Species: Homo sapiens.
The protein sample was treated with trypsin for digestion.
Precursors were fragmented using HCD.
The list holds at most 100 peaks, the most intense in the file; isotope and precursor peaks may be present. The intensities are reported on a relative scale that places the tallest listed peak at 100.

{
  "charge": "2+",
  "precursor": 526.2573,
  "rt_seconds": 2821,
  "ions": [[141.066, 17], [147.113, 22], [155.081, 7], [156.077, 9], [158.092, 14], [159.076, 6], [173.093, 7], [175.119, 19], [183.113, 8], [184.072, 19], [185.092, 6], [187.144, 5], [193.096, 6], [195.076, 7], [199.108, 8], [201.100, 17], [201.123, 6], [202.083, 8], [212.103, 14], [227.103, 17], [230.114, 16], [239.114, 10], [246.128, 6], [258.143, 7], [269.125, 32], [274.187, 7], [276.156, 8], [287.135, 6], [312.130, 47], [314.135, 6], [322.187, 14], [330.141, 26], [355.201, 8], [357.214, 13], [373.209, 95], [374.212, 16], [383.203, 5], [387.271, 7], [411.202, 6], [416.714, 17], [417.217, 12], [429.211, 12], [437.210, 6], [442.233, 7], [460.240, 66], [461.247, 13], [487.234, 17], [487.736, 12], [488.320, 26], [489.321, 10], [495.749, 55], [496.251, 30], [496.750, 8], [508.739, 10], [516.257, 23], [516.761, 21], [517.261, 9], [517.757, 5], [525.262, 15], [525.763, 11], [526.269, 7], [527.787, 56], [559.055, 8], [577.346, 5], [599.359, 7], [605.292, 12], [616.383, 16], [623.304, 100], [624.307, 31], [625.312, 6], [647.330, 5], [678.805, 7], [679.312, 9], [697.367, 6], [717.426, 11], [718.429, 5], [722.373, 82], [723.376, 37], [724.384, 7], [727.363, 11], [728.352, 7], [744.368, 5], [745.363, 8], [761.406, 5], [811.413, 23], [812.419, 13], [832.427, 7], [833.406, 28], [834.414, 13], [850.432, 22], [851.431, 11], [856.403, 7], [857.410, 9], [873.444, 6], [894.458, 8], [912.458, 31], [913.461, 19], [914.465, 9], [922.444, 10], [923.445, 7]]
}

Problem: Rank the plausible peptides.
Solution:
1. [+43.0058]-GTQVYSPEK, 99%

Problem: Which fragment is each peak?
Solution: 623.30: y5, 373.21: y3, 722.37: y6, 460.24: y4, 312.13: b3-H2O, 723.38: y6+i, 624.31: y5+i, 833.41: y7-NH3, 330.14: b3, 147.11: y1, 850.43: y7, 184.07: b2-H2O, 416.71: y7-H2O²⁺, 227.10: int PE, 230.11: int TQ, 374.21: y3+i, 212.10: int TQ-H2O, 834.41: y7-NH3+i, 461.25: y4+i, 417.22: y7-H2O²⁺+i, 605.29: y5-H2O, 429.21: b4, 851.43: y7+i, 679.31: b6, 202.08: b2, 355.20: y3-H2O, 199.11: int PE-CO, 276.16: y2, 724.38: y6+2i, 258.14: y2-H2O, 442.23: y4-H2O, 832.43: y7-H2O, 314.14: int SPE, 411.20: b4-H2O, 625.31: y5+2i, 185.09: int SP

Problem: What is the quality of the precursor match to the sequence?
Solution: A theoretical m/z of 526.2564 puts the error at +1.8 ppm.

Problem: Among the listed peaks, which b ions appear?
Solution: b2, b3, b4 and b6.

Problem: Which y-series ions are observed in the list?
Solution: y1, y2, y3, y4, y5, y6 and y7.

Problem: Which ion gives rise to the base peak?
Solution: Ion y5 is the peak at m/z 623.304: the last 5 residues (YSPEK), charge 1+.